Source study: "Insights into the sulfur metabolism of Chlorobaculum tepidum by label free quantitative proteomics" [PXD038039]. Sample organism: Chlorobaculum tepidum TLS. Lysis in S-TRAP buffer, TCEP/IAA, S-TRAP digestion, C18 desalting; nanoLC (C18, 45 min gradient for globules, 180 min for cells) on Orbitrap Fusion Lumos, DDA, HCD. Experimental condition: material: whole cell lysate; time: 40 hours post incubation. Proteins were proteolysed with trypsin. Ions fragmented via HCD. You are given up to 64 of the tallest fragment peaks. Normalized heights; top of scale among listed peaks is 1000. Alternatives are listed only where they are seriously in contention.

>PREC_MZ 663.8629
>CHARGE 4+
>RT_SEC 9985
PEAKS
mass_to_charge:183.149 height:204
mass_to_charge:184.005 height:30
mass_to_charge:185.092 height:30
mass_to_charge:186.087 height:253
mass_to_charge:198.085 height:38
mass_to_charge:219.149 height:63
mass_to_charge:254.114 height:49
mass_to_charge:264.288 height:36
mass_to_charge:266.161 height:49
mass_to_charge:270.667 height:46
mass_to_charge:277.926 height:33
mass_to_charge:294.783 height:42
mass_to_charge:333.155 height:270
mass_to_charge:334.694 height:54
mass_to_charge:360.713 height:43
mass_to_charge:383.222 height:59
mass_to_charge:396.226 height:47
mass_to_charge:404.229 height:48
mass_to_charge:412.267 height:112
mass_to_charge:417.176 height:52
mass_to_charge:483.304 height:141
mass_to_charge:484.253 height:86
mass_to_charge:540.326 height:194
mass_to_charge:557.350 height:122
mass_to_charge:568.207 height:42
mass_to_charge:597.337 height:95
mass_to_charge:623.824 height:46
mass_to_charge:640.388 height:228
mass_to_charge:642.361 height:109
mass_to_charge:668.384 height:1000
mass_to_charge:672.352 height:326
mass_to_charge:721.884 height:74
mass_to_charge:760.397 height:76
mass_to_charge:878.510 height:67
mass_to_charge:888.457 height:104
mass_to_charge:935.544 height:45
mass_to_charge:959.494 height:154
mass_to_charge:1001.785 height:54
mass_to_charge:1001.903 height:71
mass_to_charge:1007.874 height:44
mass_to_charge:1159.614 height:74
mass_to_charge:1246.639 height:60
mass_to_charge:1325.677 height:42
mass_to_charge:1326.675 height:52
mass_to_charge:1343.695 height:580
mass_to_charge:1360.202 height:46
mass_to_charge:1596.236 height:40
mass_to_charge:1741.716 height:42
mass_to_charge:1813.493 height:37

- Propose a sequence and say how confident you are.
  {"RLAAAGQPIGQFVPSSIAQYIAEHK": "near certain"}

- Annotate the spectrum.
  internal PS at 185.092, internal GQ at 186.087, y2-H2O at 266.161, b6++ at 270.667, internal GQF at 333.155, b7++ at 334.694, b8++ at 383.222, internal GQPI at 396.226, b4 at 412.267, b5 at 483.304, y4 at 484.253, b6 at 540.326, y5 at 597.337, y11++ at 623.824, a7 at 640.388, internal PIGQFV at 642.361, b7 at 668.384, y12++ at 672.352, y13++ at 721.884, y6 at 760.397, y7 at 888.457, b10 at 935.544, y8 at 959.494, y10 at 1159.614, y11 at 1246.639, y12-H2O at 1325.677, y12-NH3 at 1326.675, y12 at 1343.695

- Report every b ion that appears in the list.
  b4, b5, b6, b7, b8 and b10.

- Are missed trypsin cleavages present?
  Yes; the enzyme missed 1, after R1.